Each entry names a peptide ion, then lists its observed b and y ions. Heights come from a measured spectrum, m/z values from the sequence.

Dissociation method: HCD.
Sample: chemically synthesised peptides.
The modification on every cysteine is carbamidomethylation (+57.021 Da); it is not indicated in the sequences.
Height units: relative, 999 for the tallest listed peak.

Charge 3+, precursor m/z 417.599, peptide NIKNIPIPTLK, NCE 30
147.11 210 y1
228.13 70 b2
229.65 130 y4^2+
260.20 210 y2
334.72 50 y6^2+
340.71 60 b6^2+
356.23 130 b3
361.24 110 y3
458.30 999 y4
470.27 260 b4
571.38 70 y5
583.36 599 b5
668.43 170 y6
680.41 10 b6
793.49 10 b7

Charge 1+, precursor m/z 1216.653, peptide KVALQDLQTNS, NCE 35
220.09 30 y2
228.17 60 b2
299.21 170 b3
321.14 70 y3
412.29 310 b4
449.20 100 y4
540.35 400 b5
562.28 20 y5
655.38 999 b6
768.46 579 b7
805.37 50 y7
896.52 450 b8
918.45 20 y8
989.49 20 y9
997.57 170 b9
1111.61 140 b10

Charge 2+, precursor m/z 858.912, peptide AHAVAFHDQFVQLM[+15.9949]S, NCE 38
209.10 999 b2
253.09 420 y2
280.14 629 b3
366.17 130 y3
379.21 180 b4
425.20 140 b8^2+
450.25 250 b5
489.23 490 b9^2+
562.77 330 b10^2+
597.31 180 b6
612.30 70 b11^2+
676.33 90 b12^2+
734.37 130 b7
849.40 190 b8
977.46 210 b9
1124.53 260 b10
1223.60 90 b11
1351.65 60 b12

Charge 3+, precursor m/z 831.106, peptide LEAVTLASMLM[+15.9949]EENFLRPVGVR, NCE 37
175.12 270 y1
243.13 999 b2
274.19 20 y2
314.17 599 b3
331.21 50 y3
413.24 30 b4
514.29 30 b5
527.33 280 y5
529.32 160 y9^2+
593.84 140 y10^2+
658.36 80 y11^2+
731.88 30 y12^2+
788.42 50 y13^2+
853.94 30 y14^2+
897.46 100 y15^2+
932.97 130 y16^2+
989.52 40 y17^2+
1040.04 100 y18^2+
1089.57 30 y19^2+
1125.09 30 y20^2+
1315.71 20 y11

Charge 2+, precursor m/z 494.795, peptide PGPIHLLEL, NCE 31
132.10 576 y1
155.08 329 b2
251.64 540 b5^2+
261.14 118 y2
308.18 940 b6^2+
364.73 294 b7^2+
365.22 329 b4
374.23 59 y3
429.25 540 b8^2+
502.28 999 b5
615.36 964 b6
624.37 223 y5
728.45 411 b7
834.51 94 y7
857.49 306 b8
891.53 247 y8

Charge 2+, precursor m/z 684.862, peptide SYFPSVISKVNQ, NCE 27
147.08 60 y1
251.10 509 b2
261.12 70 y2
360.19 10 y3
398.17 160 b3
486.28 999 y9^2+
488.28 60 y4
495.22 20 b4
559.81 519 y10^2+
575.31 190 y5
681.32 30 b6
688.40 280 y6
787.47 90 y7
794.41 10 b7
874.50 130 y8
971.55 679 y9
1108.60 40 b10
1118.62 50 y10
1222.65 20 b11

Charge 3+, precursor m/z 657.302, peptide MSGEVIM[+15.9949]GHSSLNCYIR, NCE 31
175.12 170 y1
219.08 400 b2
276.10 70 b3
288.20 50 y2
405.14 100 b4
451.27 70 y3
575.28 210 y9^2+
603.79 160 y10^2+
611.30 100 y4
677.31 440 y11^2+
725.34 210 y5
733.85 619 y12^2+
783.38 450 y13^2+
838.42 140 y6
847.90 110 y14^2+
876.41 769 y15^2+
919.93 999 y16^2+
925.46 310 y7
1012.49 659 y8
1149.55 180 y9
1206.57 410 y10
1353.60 150 y11
1466.69 40 y12

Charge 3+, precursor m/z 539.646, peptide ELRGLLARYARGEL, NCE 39
132.10 707 y1
243.13 256 b2
399.24 110 b3
455.29 146 b8^2+
456.26 73 b4
468.26 195 y8^2+
474.27 61 y4
524.80 219 y9^2+
545.30 256 y5
569.34 512 b5
572.34 122 b10^2+
581.34 183 y10^2+
609.85 999 y11^2+
682.42 268 b6
708.37 475 y6
753.46 402 b7

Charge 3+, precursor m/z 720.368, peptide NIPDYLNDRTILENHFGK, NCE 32
147.11 30 y1
204.13 30 y2
228.13 140 b2
351.20 110 y3
488.26 40 y4
602.30 60 y5
607.84 40 y10^2+
722.37 60 y12^2+
731.35 30 y6
778.91 60 y13^2+
844.43 40 y7
860.44 230 y14^2+
917.96 150 y15^2+
966.48 999 y16^2+
1214.66 80 y10